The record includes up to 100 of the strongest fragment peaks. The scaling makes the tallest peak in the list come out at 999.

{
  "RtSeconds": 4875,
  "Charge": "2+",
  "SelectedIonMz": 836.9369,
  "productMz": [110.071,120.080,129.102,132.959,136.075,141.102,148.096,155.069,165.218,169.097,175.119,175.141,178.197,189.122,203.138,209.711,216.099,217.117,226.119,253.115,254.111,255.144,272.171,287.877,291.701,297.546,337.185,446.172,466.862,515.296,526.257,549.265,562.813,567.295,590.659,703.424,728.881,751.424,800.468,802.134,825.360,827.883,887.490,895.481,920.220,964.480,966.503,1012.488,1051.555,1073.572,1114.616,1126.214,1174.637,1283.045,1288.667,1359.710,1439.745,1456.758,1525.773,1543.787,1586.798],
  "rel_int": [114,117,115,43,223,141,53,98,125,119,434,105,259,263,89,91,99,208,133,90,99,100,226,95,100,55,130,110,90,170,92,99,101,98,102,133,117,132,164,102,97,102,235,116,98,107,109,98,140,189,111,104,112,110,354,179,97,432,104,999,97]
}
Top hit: [+28.0313]-TSPAGGTWSSVVSGVPR
Conf.: highly likely
Mods: dimethylation on the N-terminus
Molecular formula: C73H117N21O24
Calculated mass: 1671.8580 Da
Error: +0.7 ppm
Share of listed intensity explained: 53%
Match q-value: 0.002
Peak identities: y1 at 175.119; y2 at 272.171; y5 at 515.296; y8 at 800.468; y9 at 887.490; y10 at 1073.572; y11 at 1174.637; y13 at 1288.667; y14 at 1359.710; y15 at 1456.758; y15 2+ at 728.881; y16 at 1543.787; b2 at 217.117; y2-NH3 at 255.144; y15-NH3 at 1439.745; y16-H2O at 1525.773; a2 at 189.122; int(PA-CO) at 141.102; int(PA) at 169.097; int(GGT) at 216.099; int(PAG) at 226.119

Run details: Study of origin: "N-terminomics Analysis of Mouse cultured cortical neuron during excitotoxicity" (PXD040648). Origin (species): Mus musculus. Cleaved with trypsin. MS instrument: LTQ Orbitrap | fragmentation: HCD.